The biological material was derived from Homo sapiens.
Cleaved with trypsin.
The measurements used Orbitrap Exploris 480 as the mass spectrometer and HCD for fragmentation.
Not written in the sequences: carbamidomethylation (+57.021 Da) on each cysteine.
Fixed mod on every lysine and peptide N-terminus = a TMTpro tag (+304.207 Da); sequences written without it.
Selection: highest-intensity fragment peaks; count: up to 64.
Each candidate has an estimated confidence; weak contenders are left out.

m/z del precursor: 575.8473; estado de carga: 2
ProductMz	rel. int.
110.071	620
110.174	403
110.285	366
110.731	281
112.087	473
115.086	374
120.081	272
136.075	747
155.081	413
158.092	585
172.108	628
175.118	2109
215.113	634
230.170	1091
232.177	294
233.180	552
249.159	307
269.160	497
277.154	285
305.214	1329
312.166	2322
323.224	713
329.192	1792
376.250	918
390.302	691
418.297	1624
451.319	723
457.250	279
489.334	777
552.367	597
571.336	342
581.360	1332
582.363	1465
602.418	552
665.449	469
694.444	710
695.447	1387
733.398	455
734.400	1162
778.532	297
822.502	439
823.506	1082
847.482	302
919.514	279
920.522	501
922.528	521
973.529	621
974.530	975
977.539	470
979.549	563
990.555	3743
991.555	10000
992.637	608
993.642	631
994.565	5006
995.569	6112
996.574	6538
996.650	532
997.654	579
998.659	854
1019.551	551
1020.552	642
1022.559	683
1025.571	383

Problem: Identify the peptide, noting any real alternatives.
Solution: {"IYLQPGR": 0.95}

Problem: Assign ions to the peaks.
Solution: 312.17 (y3-NH3+), 175.12 (y1+), 329.19 (y3+), 418.30 (b1+), 581.36 (b2+), 305.21 (tag ion), 136.08 (immonium Y), 694.44 (b3+), 390.30 (a1+), 215.11 (y2-NH3+), 158.09 (y1-NH3+), 112.09 (immonium R-NH3), 733.40 (y6+), 822.50 (b4+), 277.15 (y5-NH3++), 457.25 (y4+)

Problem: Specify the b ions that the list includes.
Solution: b1, b2, b3 and b4.

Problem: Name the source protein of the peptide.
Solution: Inter-alpha-trypsin inhibitor heavy chain H2 (ITIH2, P19823), residues 198 to 204.

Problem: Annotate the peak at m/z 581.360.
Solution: Peak at m/z 581.360, assigned b2+: the first 2 residues (IY), charge 1+.

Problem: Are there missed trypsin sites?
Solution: It has none.